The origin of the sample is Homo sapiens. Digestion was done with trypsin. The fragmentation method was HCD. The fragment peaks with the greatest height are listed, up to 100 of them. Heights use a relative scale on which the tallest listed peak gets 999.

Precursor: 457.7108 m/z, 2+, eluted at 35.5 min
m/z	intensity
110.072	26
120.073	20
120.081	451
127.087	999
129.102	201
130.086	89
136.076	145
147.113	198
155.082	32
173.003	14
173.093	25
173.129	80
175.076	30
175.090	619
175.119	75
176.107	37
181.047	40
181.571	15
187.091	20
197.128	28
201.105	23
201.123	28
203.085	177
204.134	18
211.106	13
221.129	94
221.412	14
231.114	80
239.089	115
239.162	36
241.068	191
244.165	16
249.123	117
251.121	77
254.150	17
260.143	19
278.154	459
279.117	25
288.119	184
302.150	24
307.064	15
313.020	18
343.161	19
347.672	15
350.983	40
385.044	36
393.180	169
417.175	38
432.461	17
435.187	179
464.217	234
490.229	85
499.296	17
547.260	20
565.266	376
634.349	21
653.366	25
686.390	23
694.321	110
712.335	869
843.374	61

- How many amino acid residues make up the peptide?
  Length: 8 residues.

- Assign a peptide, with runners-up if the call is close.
  1. AMFTADMK: 0.99

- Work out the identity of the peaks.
    120.081 imm(F)
  129.102 y1-H2O
  130.086 y1-NH3
  147.113 y1
  155.082 int TA-H2O
  173.093 int TA
  175.090 a2
  203.085 b2
  221.129 int FT-CO
  231.114 int FT-H2O
  249.123 int FT
  251.121 int MF-CO
  260.143 y2-H2O
  278.154 y2
  279.117 int MF
  288.119 int TAD
  393.180 y3
  435.187 int FTAD
  464.217 y4
  547.260 y5-H2O
  565.266 y5
  694.321 y6-H2O
  712.335 y6
  843.374 y7